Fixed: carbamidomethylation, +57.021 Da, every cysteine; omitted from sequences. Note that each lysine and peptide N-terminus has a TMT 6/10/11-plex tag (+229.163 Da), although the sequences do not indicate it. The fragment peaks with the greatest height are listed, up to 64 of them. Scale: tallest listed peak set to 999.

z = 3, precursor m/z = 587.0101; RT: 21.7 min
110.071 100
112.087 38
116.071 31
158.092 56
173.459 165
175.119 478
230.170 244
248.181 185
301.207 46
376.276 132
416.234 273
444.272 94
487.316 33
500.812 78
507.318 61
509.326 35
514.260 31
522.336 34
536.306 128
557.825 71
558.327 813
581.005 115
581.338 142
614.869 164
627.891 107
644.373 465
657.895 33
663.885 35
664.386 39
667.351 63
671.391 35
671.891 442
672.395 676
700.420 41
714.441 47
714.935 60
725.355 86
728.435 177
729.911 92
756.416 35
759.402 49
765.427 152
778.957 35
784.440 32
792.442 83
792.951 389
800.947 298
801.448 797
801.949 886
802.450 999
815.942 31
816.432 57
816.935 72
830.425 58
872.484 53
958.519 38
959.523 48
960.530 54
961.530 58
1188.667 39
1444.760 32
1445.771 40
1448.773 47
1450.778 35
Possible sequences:
* ADNKLDINLER (confidence 99%)
Chemical formula: C70[13C]8H133N19[15N]2O24; Theoretical neutral mass: 1758.0041 Da; Intensity explained: 49%; Backbone bonds with an ion: 9 of 10; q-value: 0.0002; Neutral mass: 1758.008 Da
Marked peaks:
* 112.087 = immonium R-NH3
* 158.092 = y1-NH3+
* 175.119 = y1+
* 230.170 = tag ion
* 301.207 = b1+
* 416.234 = b2+
* 444.272 = b4++
* 500.812 = b5++
* 514.260 = y4-NH3+
* 558.327 = b6++
* 581.005 = p-H2O+++
* 581.338 = p-NH3+++
* 614.869 = b7++
* 644.373 = y5+
* 663.885 = y9-NH3++
* 664.386 = y9-NH3++ 13C
* 671.891 = b8++
* 672.395 = y9++
* 700.420 = int. DNKL
* 728.435 = b9++
* 729.911 = y10++
* 759.402 = y6+
* 784.440 = b10-NH3++
* 792.951 = b10++
* 872.484 = y7+

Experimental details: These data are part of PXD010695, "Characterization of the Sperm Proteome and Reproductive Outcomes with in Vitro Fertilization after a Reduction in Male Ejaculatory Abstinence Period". The sample was prepared from Homo sapiens. Sample conditions: material: sperm from semen; clinical group: normal. Protein digestion was performed with trypsin. Run on Orbitrap Fusion, fragmented with HCD.